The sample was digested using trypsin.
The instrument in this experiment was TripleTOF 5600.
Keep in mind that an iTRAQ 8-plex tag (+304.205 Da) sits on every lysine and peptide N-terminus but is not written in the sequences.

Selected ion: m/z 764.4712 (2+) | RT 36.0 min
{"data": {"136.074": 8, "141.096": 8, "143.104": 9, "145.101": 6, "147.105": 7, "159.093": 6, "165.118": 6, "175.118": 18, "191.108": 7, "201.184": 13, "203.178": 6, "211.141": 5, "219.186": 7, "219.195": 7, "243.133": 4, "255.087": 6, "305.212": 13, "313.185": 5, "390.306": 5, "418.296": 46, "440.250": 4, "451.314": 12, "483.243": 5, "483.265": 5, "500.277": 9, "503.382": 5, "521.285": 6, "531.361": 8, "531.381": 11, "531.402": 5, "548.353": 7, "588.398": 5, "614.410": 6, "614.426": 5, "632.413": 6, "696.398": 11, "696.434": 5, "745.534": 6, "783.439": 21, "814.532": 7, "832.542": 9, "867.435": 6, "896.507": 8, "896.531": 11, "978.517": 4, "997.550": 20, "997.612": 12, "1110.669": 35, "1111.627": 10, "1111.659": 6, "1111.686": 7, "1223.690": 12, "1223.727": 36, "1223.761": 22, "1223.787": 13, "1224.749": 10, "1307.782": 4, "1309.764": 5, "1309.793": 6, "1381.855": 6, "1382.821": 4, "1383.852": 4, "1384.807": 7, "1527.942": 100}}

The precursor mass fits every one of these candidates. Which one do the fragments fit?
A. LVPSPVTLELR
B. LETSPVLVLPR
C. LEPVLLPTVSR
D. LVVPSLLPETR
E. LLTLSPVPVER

It is E, LLTLSPVPVER.

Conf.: 0.99
Ion assignments:
y1: 175.12
y4: 500.28
y6: 696.40
y7: 783.44
y8: 896.53
y9: 997.55
y10: 1110.67
b1: 418.30
b2: 531.38
b5: 832.54
y4-NH3: 483.27
y8-NH3 2+: 440.25
b3-H2O: 614.41
b5-H2O: 814.53
a1: 390.31
a2: 503.38
precursor: 1527.94
cleaved tag: 305.21